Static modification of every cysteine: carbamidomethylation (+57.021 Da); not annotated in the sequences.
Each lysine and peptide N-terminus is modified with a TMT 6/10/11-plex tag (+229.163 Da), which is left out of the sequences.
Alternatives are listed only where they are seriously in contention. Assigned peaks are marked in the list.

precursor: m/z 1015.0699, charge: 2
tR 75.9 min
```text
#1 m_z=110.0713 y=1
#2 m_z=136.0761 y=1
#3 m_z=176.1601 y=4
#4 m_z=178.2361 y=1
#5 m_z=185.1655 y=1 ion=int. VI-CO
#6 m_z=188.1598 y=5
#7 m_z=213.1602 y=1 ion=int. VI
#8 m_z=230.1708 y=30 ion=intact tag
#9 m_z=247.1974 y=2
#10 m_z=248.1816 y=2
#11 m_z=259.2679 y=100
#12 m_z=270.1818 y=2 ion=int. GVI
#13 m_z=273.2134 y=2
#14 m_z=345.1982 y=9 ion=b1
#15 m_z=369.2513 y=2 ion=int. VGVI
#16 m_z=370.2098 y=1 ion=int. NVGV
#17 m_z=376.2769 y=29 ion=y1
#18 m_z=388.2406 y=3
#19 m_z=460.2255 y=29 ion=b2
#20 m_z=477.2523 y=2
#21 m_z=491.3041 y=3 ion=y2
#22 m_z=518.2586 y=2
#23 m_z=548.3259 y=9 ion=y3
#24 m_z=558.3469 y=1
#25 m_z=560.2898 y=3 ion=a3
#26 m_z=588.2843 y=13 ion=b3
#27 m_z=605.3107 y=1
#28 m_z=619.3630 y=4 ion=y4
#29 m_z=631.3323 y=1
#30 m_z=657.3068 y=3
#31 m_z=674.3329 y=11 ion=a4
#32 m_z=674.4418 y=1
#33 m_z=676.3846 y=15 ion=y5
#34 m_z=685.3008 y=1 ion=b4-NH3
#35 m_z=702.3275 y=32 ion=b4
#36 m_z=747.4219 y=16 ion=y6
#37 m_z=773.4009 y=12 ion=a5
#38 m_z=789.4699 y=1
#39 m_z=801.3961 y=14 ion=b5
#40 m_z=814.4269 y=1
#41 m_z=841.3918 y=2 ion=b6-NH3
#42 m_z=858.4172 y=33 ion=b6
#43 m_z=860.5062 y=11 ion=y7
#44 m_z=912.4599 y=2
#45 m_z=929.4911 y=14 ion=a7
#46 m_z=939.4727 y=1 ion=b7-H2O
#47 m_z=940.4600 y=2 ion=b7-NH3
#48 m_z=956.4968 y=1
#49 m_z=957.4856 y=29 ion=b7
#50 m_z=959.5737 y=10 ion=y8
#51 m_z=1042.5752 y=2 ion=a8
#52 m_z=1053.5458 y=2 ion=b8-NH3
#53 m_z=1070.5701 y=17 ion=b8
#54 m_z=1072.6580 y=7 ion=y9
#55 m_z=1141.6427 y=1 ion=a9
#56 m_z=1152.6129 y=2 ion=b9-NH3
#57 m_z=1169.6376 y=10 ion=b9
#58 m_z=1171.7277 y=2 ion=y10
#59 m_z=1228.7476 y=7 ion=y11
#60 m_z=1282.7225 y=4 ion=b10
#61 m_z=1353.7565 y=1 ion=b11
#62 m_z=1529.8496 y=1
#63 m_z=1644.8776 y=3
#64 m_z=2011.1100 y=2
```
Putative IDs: {"DDQNVGVIVLAGAGDK": "very strong"}
Formula: C82[13C]8H151N21[15N]2O29
Theoretical neutral mass: 2028.1257 Da
Error: -0.2 ppm
Explained intensity: 73%
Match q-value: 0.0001
Protein: 1,4-dihydroxy-2-naphthoyl-CoA synthase (menB, P23966)
Residues: 52-67

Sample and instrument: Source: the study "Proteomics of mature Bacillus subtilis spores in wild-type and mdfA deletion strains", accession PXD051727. Sample organism: Bacillus subtilis PY79. Proteolysis: trypsin. Data acquired on Orbitrap Fusion.